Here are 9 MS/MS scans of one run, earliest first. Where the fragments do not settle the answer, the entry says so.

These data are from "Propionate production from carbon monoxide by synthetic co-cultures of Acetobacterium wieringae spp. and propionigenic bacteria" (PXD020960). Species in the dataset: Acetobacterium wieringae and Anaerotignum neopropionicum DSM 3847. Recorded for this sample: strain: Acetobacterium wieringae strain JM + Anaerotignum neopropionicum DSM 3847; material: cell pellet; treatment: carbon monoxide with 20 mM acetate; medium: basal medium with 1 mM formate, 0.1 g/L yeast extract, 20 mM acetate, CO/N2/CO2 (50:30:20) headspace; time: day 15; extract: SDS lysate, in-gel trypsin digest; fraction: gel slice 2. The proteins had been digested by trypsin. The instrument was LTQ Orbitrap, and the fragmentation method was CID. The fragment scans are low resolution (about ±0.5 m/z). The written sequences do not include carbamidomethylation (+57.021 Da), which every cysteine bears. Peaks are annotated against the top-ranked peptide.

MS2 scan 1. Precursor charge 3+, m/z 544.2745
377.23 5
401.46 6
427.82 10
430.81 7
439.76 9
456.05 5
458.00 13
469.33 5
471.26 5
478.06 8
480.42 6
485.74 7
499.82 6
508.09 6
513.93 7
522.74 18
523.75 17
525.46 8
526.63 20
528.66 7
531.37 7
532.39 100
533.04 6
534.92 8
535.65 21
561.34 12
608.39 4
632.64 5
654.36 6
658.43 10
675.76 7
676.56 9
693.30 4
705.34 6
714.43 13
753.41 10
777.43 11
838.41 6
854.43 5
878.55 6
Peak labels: 561.34 -> y6, 777.43 -> y8, 878.55 -> y9, 439.76 -> y9++, 654.36 -> b7, 753.41 -> b8, 377.23 -> b8++, 854.43 -> b9, 427.82 -> b9++, 535.65 -> b11++, 714.43 -> b15++, 658.43 -> y7-H2O
Putative peptide: TGHSTVAVTTDGTAQGK (0.90)
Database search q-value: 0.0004
Protein: Inosine-5'-monophosphate dehydrogenase (guaB, A0A136WHR1)
Position in protein: 126-142
Stretches of unproven order: T1-A7, T10-D11, G12-Q15, G16-K17

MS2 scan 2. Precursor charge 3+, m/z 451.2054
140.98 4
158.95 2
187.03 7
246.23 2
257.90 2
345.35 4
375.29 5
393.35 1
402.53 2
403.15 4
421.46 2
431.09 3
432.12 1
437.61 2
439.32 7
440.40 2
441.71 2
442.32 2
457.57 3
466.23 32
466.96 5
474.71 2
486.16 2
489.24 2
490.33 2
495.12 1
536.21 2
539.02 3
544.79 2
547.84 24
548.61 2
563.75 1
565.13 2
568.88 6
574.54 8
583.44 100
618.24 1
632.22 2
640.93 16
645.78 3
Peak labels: 246.23 -> y2, 345.35 -> y3, 466.23 -> y9++, 547.84 -> y10++, 583.44 -> y11++, 640.93 -> y12++, 187.03 -> b2, 490.33 -> y4-H2O, 574.54 -> y11-H2O++, 403.15 -> b4-H2O
Putative peptide: ADAYGHGDGYVAR (0.99)
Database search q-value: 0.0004
Protein: Alanine racemase (alr, A0A136WFE8)
Position in protein: 39-51
Stretches of unproven order: G5-Y10, A12-R13

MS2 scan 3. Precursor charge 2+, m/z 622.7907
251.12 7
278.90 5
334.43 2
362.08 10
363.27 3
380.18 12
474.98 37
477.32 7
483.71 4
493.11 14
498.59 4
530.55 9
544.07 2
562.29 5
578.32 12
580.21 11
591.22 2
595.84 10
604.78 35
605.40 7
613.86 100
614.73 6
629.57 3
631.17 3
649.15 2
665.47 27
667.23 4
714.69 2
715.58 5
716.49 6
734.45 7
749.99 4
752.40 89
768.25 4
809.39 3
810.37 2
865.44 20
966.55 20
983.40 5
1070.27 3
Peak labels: 363.27 -> y3, 477.32 -> y4, 578.32 -> y5, 665.47 -> y6, 752.40 -> y7, 865.44 -> y8, 966.55 -> y9, 380.18 -> b3, 493.11 -> b4, 580.21 -> b5, 667.23 -> b6, 768.25 -> b7, 983.40 -> b9, 734.45 -> y7-H2O, 474.98 -> y9-H2O++, 362.08 -> b3-H2O, 562.29 -> b5-H2O, 251.12 -> a2, 613.86 -> p-H2O++
Putative peptide: DYTISSTNTSR (0.99)
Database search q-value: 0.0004
Stretches of unproven order: D1-Y2, S10-R11

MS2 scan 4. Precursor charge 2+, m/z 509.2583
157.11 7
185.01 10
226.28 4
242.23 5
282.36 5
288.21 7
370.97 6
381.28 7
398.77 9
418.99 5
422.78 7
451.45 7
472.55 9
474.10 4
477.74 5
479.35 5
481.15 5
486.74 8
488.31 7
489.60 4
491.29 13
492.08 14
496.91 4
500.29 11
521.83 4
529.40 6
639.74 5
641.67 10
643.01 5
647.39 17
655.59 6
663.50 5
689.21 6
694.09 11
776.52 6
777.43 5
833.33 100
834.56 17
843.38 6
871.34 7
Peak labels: 647.39 -> y5, 833.33 -> y7, 185.01 -> b2, 242.23 -> b3, 370.97 -> b4, 871.34 -> b8, 157.11 -> a2, 843.38 -> a8
Putative peptide: ALGEELEEK (0.99)
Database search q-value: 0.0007
Protein: Threonine synthase (thrC, A0A136WCP8)
Position in protein: 211-219
Stretches of unproven order: A1-L2, E5-E8

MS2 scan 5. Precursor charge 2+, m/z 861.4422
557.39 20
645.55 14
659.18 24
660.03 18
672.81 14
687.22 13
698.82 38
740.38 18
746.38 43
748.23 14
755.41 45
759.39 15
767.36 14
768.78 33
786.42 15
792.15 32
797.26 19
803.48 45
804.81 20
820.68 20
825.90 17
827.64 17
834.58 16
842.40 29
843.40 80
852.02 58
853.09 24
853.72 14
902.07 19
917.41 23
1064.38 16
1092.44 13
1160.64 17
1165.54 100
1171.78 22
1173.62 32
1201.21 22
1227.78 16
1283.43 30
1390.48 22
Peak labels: 746.38 -> y7, 803.48 -> y8, 917.41 -> y9, 1064.38 -> y10, 1165.54 -> y11, 768.78 -> y14++, 557.39 -> b5, 1390.48 -> b13, 786.42 -> y8-NH3, 852.02 -> p-H2O++
Putative peptide: SVEQITFNGDVSLANK (0.90)
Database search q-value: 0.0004
Protein: Acetate CoA-transferase YdiF (ydiF, A0A136WE04)
Position in protein: 437-452
Stretches of unproven order: S1-V2, E3-I5, D10-L13, A14-K16

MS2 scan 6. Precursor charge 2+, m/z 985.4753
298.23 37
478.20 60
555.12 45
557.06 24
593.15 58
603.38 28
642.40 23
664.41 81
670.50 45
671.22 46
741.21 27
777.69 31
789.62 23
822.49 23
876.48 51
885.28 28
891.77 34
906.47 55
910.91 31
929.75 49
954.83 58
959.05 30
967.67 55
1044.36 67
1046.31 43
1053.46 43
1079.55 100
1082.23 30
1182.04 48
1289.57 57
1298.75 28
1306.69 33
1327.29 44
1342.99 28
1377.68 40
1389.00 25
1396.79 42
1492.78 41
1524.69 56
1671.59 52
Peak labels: 478.20 -> y4, 593.15 -> y5, 664.41 -> y6, 777.69 -> y7, 906.47 -> y8, 1053.46 -> y9, 1396.79 -> y12, 1524.69 -> y13, 1671.59 -> y14, 789.62 -> b7, 1306.69 -> b11, 1377.68 -> b12, 1492.78 -> b13, 557.06 -> b5-NH3, 671.22 -> b6-NH3
Putative peptide: IGQFQNTQFELADMATR (0.99)
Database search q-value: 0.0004
Protein: Acyl-CoA dehydrogenase (acdA_2, A0A136WB49)
Position in protein: 275-291
Stretches of unproven order: I1-Q3, N6-T7, M14-R17

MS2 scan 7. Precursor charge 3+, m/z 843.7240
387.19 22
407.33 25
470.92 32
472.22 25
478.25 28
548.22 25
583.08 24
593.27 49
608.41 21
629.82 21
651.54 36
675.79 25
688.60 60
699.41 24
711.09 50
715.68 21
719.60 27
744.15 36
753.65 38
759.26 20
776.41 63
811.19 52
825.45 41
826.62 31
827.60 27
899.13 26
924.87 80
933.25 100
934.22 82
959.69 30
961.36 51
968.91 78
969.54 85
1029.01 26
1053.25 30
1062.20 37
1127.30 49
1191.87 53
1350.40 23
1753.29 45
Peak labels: 407.33 -> y3, 478.25 -> y4, 593.27 -> y5, 969.54 -> y19++, 776.41 -> b8, 675.79 -> b14++, 753.65 -> b16++, 811.19 -> b17++, 968.91 -> b20++, 1062.20 -> b22++, 1127.30 -> b23++, 1191.87 -> b24++, 1053.25 -> b22-H2O++, 759.26 -> y7-H2O or b8-NH3
Putative peptide: HVANVAAISAGDDEVGDMIADAMEK (0.99)
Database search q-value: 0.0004
Protein: Chaperonin GroEL (groL, A0A136WF42)
Position in protein: 142-166
Stretches of unproven order: H1-A6, A7-I8, S9-E14, V15-G16, M18-A20

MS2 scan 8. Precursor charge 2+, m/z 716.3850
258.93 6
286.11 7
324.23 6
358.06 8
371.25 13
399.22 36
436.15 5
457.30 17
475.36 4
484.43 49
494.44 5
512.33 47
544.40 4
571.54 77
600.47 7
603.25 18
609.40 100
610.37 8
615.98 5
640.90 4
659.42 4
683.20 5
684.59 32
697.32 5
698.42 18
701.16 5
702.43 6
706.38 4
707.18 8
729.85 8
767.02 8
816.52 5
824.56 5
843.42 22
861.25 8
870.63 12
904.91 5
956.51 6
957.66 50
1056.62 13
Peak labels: 571.54 -> y5, 684.59 -> y6, 870.63 -> y7, 436.15 -> y7++, 957.66 -> y8, 1056.62 -> y9, 475.36 -> b4, 544.40 -> b5-H2O, 843.42 -> b7-H2O, 457.30 -> b4-H2O or y4-NH3
Putative peptide: EM[+15.9949]VVSWLPSVLR (0.90)
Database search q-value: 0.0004
Protein: Multifunctional cyclase-dehydratase-3-O-methyl transferase TcmN (tcmN_2, A0A136WCP6)
Position in protein: 287-298
Stretches of unproven order: E1-V3, P8-R12

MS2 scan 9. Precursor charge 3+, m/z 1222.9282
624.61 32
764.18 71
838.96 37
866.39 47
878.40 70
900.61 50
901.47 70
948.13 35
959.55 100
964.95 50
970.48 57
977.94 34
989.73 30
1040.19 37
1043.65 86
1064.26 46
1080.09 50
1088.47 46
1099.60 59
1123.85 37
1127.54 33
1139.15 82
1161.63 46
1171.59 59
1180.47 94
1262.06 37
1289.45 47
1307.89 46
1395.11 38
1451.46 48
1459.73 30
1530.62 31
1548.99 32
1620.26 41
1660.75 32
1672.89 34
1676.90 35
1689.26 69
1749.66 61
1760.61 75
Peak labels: 764.18 -> y6, 878.40 -> y7, 1676.90 -> y15, 959.55 -> y17++, 1262.06 -> y23++, 901.47 -> b9, 1749.66 -> b17, 1088.47 -> b21++, 1123.85 -> b22++, 1180.47 -> b23++, 1395.11 -> b27++, 989.73 -> y8-H2O, 866.39 -> b17-H2O++, 1171.59 -> b23-H2O++
Putative peptide: SLGADPTQMPFGEVFTALQQGAIDGQENPYDTIR (0.60)